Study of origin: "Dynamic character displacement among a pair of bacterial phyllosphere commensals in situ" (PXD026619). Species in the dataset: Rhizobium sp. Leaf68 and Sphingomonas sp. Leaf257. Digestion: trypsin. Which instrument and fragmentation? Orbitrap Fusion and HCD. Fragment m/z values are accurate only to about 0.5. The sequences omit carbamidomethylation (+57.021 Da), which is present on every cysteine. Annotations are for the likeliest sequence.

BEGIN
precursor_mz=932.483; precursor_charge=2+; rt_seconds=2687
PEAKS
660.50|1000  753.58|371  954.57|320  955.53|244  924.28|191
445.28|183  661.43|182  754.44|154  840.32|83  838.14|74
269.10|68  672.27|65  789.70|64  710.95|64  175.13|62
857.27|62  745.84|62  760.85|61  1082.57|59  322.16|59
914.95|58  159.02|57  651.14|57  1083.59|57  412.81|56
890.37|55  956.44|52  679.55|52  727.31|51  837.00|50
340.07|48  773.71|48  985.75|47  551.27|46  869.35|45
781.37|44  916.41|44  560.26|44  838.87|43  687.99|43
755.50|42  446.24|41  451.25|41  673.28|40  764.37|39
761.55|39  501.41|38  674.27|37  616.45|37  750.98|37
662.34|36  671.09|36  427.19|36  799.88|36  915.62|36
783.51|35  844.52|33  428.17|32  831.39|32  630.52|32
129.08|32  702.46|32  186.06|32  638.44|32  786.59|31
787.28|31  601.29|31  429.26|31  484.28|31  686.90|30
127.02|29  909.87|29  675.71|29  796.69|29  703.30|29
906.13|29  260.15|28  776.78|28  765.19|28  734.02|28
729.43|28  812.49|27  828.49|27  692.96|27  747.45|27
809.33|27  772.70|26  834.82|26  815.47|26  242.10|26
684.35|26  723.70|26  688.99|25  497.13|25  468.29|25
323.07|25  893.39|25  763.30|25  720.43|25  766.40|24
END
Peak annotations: 175.13 y1, 186.06 b2, 269.10 b3-H2O, 445.28 y4 or b5, 560.26 y5, 601.29 b7-H2O, 753.58 y14^2, 764.37 b8-H2O, 840.32 y16^2, 893.39 b9-NH3, 924.28 precursor-NH3^2, 954.57 y9, 955.53 y9 isotope, 1082.57 y10
Proposed peptide: GQTASSSYKPAILDNGVR
Match probability: 0.99
Other possibilities: -
PTMs: none
Chemical formula: C79H130N24O28
Protein: Elongation factor P (efp, A0A7Y7UQF8)